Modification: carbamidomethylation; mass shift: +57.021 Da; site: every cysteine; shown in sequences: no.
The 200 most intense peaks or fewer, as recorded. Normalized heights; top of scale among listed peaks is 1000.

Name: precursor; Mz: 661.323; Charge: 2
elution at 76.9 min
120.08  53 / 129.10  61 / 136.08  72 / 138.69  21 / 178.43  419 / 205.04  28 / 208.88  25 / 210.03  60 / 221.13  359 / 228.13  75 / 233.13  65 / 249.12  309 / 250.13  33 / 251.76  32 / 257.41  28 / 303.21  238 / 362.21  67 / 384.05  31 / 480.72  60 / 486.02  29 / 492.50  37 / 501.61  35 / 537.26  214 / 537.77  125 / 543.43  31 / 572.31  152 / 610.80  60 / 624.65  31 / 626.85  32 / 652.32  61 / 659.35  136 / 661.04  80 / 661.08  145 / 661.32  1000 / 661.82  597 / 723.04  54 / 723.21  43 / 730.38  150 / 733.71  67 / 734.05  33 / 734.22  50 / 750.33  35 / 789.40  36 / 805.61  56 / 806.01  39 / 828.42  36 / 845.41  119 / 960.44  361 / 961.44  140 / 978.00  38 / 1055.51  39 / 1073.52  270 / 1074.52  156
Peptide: TFLDDASPGDKR
Estimated confidence: secure, 99%
PTMs: none
Elemental formula: C56H88N16O21
Monoisotopic mass: 1320.6310 Da
Taxon: Homo sapiens
Specificity: one end was not made by the enzyme
Stretches of unproven order: P8-D10, K11-R12
Assigned peaks:
mz,ion
303.21,y2 +KR
572.31,y5 +PGD
659.35,y6 +S
730.38,y7 +A
845.41,y8 +D
960.44,y9 +D
480.72,y9++
1073.52,y10 +L
537.26,y10++
610.80,y11++ +F
249.12,b2 +TF
362.21,b3 +L
750.33,b7
1055.51,y10-H2O
221.13,a2
652.32,precursor-H2O++
661.32,precursor++
120.08,immonium F
250.13,b2 isotope
537.77,y10++ isotope
661.82,precursor++ isotope
961.44,y9 isotope
1074.52,y10 isotope

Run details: The sample was taken from Homo sapiens. Digestion: trypsin. Acquired on Orbitrap Fusion Lumos with HCD.